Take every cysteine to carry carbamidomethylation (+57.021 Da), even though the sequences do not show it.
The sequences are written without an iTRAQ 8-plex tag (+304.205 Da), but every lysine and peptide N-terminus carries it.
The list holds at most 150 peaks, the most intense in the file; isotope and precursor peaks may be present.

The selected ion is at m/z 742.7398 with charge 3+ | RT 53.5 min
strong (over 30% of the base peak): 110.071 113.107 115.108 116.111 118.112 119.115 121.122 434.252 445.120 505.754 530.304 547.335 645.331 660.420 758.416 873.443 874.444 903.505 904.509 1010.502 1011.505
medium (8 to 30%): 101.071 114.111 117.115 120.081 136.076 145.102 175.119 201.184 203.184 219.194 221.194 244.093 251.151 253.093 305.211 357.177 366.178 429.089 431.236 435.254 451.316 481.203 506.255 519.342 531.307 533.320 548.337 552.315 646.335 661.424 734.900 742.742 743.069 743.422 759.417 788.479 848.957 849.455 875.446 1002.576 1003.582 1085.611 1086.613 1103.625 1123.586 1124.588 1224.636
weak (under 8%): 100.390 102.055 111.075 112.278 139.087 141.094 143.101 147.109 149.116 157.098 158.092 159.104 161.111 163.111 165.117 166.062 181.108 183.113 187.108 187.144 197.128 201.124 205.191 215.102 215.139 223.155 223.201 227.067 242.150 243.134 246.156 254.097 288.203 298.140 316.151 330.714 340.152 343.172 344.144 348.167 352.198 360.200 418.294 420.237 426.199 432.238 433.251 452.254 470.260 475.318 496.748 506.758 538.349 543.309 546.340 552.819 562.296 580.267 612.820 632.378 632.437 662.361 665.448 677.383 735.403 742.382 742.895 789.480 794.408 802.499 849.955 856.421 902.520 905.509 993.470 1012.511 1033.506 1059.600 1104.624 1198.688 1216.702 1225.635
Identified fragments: 175.12 [y1 +R], 246.16 [y2 +A], 360.20 [y3 +N], 431.24 [y4 +A], 530.30 [y5 +V], 645.33 [y6 +D], 758.42 [y7 +L], 873.44 [y8 +D], 1010.50 [y9 +H], 505.75 [y9++], 1123.59 [y10 +L], 562.30 [y10++], 1224.64 [y11 +T], 612.82 [y11++], 662.36 [y12++ +V], 434.25 [b1 +E], 547.34 [b2 +I], 660.42 [b3 +I], 788.48 [b4 +Q], 903.51 [b5 +D], 1002.58 [b6 +V], 1103.63 [b7 +T], 1216.70 [b8 +L], 677.38 [b9++ +H], 734.90 [b10++ +D], 848.96 [b12++ +LD], 158.09 [y1-NH3], 343.17 [y3-NH3], 856.42 [y8-NH3], 993.47 [y9-NH3], 496.75 [y9-H2O++], 1085.61 [b7-H2O], 1198.69 [b8-H2O], 519.34 [a2], 742.74 [precursor+++], 183.11 [int(VT-H2O)], 187.11 [int(DV-CO)], 187.14 [int(TL-CO)], 197.13 [int(TL-H2O)], 201.12 [int(VT)], 215.10 [int(DV)], 215.14 [int(TL)], 223.16 [int(LH-CO)], 242.15 [int(IQ)], 244.09 [int(QD)], 251.15 [int(LH)], 253.09 [int(HD)], 298.14 [int(DVT-H2O)], 316.15 [int(DVT)], 344.14 [int(DLD)], 352.20 [int(TLH)], 357.18 [int(IQD)], 366.18 [int(LHD)], 470.26 [int(IIQD)], 481.20 [int(HDLD)], 101.07 [immonium Q], 102.06 [immonium E], 110.07 [immonium H], 305.21 [intact tag], 113.11 [reporter ion], 114.11 [reporter ion], 115.11 [reporter ion], 116.11 [reporter ion], 117.12 [reporter ion], 118.11 [reporter ion], 119.12 [reporter ion], 121.12 [reporter ion], 111.08 [immonium H iso1], 254.10 [int(HD) iso1], 432.24 [y4 iso1], 435.25 [b1 iso1], 506.26 [y9++ iso1], 506.76 [y9++ iso2], 531.31 [y5 iso1], 548.34 [b2 iso1], 646.34 [y6 iso1], 661.42 [b3 iso1], 735.40 [b10++ iso1], 743.07 [precursor+++ iso1], 759.42 [y7 iso1], 789.48 [b4 iso1], 849.46 [b12++ iso1], 849.96 [b12++ iso2], 874.44 [y8 iso1], 875.45 [y8 iso2], 904.51 [b5 iso1], 905.51 [b5 iso2], 1003.58 [b6 iso1], 1011.51 [y9 iso1], 1012.51 [y9 iso2], 1086.61 [b7-H2O iso1], 1104.62 [b7 iso1], 1124.59 [y10 iso1], 1225.64 [y11 iso1]
Top candidate: EIIQDVTLHDLDVANAR
Estimated confidence: near certain
PTMs: only the fixed ones; Chemical formula: C89[13C]7H160N27[15N]O32; Matched intensity: 79%

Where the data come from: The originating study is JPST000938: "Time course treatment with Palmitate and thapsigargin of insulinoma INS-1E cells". The sample is from Rattus rattus. The sample: material: INS-1E insulinoma cells; strain: INS-1E. Digestion protease: trypsin. The mass spectrometer used was LTQ Orbitrap Velos, with HCD as the fragmentation method.